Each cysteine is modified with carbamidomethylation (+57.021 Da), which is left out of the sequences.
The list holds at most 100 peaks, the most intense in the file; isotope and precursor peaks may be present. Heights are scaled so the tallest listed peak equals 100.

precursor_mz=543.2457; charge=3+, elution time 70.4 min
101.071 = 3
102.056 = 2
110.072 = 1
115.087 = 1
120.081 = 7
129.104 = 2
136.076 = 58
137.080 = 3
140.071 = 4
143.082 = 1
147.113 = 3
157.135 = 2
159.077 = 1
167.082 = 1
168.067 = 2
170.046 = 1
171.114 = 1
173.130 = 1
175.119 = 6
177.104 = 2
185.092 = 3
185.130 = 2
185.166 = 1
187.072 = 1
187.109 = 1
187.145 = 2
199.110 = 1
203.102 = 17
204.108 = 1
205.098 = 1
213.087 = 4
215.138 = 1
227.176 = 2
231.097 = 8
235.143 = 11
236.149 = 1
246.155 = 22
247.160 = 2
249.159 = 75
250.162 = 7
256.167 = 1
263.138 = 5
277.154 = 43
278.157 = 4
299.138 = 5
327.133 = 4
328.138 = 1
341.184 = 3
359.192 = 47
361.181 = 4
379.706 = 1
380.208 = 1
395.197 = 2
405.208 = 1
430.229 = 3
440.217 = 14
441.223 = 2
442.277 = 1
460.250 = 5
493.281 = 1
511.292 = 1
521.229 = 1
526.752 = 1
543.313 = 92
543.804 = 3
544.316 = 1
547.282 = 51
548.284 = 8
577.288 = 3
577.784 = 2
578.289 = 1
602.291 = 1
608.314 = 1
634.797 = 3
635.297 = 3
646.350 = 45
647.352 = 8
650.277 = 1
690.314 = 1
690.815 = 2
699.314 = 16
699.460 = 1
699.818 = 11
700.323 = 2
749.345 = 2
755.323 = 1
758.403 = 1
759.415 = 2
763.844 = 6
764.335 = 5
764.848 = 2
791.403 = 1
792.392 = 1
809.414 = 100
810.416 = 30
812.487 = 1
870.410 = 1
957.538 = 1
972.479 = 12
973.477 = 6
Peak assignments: immonium E = 102.056, immonium F = 120.081, y1 = 175.119, a2 = 203.102, a2 iso1 = 204.108, b2-H2O = 213.087, b2 = 231.097, y3 = 521.229, y7²⁺ = 526.752, y8²⁺ = 577.288, y9²⁺ = 634.797, y9²⁺ iso1 = 635.297, y4 = 650.277, y10-H2O²⁺ = 690.314, y10-NH3²⁺ = 690.815, y10²⁺ = 699.314, y10²⁺ iso1 = 699.818, y10²⁺ iso2 = 700.323, y5 = 749.345, y11-NH3²⁺ = 755.323, y11²⁺ = 763.844
Candidate sequences:
  TEEDTFRVECWR (very likely)
Mods: only the fixed ones
Elemental formula: C69H102N20O24S
Calculated monoisotopic mass: 1626.7097 Da
Precursor error: +3.4 ppm
Matched intensity: 12%
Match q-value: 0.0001
Neutral mass: 1626.715 Da
Order not shown by the fragments: F6-R7, C10-W11
Further peaks fit a co-eluting peptide: LYYVSVDAR [z=2] - y2 = 246.155, b2 = 277.154, y3 = 361.181, b3 = 440.217, y4 = 460.250, y5 = 547.282, y6 = 646.350, y7 = 809.414, y8 = 972.479

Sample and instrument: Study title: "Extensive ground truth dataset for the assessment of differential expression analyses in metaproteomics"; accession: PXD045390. Enzyme used for proteolysis: trypsin. Mass spectrometer: Orbitrap Exploris 480. Fragmentation method: HCD.